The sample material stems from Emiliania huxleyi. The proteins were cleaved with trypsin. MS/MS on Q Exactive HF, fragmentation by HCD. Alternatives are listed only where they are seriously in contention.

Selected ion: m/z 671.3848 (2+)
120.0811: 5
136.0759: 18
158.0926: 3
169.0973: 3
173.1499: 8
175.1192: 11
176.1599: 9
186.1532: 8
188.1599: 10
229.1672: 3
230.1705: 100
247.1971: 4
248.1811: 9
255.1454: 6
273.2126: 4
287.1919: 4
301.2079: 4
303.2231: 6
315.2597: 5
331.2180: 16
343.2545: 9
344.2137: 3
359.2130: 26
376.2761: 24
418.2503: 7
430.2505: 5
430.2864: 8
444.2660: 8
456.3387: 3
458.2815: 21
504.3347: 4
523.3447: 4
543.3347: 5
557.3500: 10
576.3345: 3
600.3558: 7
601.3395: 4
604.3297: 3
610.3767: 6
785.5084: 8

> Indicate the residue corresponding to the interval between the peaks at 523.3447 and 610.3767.
A residue mass of 87.0320, that of serine (S), matches the observed gap of 87.0320.

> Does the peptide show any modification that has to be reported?
Yes, specifically a TMT 6/10/11-plex tag on the N-terminus and a TMT 6/10/11-plex tag on K7.

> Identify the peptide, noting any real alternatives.
- (+229.16)-TSWQSFK(+229.16) (prob. 0.99)

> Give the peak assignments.
mz,ion
120.08,F immonium
230.17,intact tag
303.22,a1
331.22,b1
376.28,y1
418.25,b2
523.34,y2
576.33,a3
604.33,b3
610.38,y3

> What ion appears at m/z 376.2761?
m/z 376.2761, ion y1, the last residue (K), charge 1+.

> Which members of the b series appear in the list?
b1, b2 and b3.

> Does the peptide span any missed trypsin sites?
No, none.